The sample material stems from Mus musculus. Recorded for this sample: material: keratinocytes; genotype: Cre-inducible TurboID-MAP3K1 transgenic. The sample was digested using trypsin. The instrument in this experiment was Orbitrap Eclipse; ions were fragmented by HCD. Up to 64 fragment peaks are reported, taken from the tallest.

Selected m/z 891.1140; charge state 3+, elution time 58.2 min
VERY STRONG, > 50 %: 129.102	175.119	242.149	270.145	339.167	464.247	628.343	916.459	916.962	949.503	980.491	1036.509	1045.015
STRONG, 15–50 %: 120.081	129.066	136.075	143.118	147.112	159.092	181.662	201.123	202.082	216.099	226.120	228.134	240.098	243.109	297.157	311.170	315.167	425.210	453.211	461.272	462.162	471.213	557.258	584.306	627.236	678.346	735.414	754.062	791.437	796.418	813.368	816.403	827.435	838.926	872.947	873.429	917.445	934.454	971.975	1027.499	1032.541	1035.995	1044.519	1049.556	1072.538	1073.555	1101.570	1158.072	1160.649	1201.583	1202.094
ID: [Formyl]-QISNLQQSISDAEQRGENALKDAK, 0.40; or something unlisted, 0.60
Peak identities:
b2 270.15
y1-H2O 129.10
y17 2+ isotope 916.96
y17 2+ 916.46
y19 2+ isotope 1045.02
b3-H2O 339.17
y9-H2O 2+ 464.25
y18 2+ 980.49
a2 242.15
y22 2+ isotope 1202.09
y18-NH3 2+ 971.98
y19 2+ 1044.52
b5 584.31
y1 147.11
y3-H2O 315.17
b4-H2O 453.21
y16 2+ 872.95
a1 129.07
y4 461.27
y21 2+ 1158.07
b4 471.21
y15 2+ 816.40
y19-NH3 2+ 1036.00
y2-NH3 201.12
y22 2+ 1201.58